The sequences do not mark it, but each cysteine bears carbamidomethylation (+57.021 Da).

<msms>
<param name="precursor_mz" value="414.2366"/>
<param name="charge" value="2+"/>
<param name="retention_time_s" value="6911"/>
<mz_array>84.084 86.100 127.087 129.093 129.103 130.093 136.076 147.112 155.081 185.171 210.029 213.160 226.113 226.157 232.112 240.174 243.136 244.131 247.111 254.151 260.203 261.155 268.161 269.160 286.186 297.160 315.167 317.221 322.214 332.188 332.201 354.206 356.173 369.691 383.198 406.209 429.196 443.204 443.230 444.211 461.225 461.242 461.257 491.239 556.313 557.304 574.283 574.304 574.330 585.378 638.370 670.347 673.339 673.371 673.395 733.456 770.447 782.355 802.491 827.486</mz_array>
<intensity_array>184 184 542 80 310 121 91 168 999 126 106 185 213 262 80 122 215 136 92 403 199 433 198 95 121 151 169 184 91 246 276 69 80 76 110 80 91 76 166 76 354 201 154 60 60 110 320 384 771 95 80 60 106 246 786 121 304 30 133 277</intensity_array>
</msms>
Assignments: {"Imm-K-NH3": 84.084, "a2": 127.087, "y1-H2O": 129.103, "y1": 147.112, "b2": 155.081, "internal-VL": 213.160, "a3": 226.157, "internal-LE": 243.136, "y2-NH3": 244.131, "b3": 254.151, "y2": 261.155, "y3-NH3": 315.167, "y3": 332.188, "y4-H2O": 443.230, "y4-NH3": 444.211, "y4": 461.242, "y5-H2O": 556.313, "y5-NH3": 557.304, "y5": 574.330, "y6": 673.395, "y7": 770.447}
Candidates, best first:
1. GPVLEANK | 0.99
Chemical formula: C36H62N10O12; Calculated monoisotopic mass: 826.4549 Da; Backbone bonds with an ion: 7 of 7; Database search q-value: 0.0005; Observed mass: 826.459 Da; Order taken from the database: none

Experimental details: Sample species: Xenopus laevis. The protease here was trypsin.